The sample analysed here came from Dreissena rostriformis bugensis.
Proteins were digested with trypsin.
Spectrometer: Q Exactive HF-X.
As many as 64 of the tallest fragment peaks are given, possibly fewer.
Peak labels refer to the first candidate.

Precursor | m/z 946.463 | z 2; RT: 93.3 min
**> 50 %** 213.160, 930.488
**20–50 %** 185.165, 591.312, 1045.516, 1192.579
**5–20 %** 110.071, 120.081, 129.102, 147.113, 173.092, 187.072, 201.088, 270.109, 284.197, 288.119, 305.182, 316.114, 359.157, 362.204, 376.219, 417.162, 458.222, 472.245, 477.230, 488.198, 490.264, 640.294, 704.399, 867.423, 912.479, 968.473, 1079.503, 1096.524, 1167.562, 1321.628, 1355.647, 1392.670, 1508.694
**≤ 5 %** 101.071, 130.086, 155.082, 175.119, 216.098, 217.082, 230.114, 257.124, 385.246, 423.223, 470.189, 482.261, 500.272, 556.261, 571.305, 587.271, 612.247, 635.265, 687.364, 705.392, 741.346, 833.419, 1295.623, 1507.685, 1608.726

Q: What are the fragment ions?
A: {"imm. F": 120.08, "y1-H2O": 129.10, "y1-NH3": 130.09, "y1": 147.11, "int AT-H2O": 155.08, "int AT": 173.09, "a2": 185.17, "int DA": 187.07, "int AE": 201.09, "b2": 213.16, "int TN": 216.10, "int TD": 217.08, "int AGT": 230.11, "int ATD-H2O": 270.11, "b3": 284.20, "int ATD": 288.12, "y3": 305.18, "int DAE": 316.11, "int ATDA": 359.16, "y4": 376.22, "b4": 385.25, "int TDAE": 417.16, "int ELTN": 458.22, "y5-H2O": 472.25, "b5-H2O": 482.26, "y5": 490.26, "b5": 500.27, "b6": 571.31, "y6": 591.31, "y7-NH3": 687.36, "y7": 704.40, "y9-H2O": 912.48, "y9": 930.49, "y10": 1045.52, "y11": 1192.58, "y12": 1321.63, "y13": 1392.67, "y14": 1507.69, "y14+i": 1508.69, "y15": 1608.73}

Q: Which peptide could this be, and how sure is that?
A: VIATDAEFDPELTNAGTK - firm

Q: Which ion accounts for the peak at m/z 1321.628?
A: The ion y12 gives the peak at m/z 1321.628; it corresponds to the last 12 residues (EFDPELTNAGTK), charge 1+.

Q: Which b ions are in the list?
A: b2, b3, b4, b5 and b6.

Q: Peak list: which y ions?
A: y1, y3, y4, y5, y6, y7, y9, y10, y11, y12, y13, y14 and y15.

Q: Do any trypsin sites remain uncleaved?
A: Zero.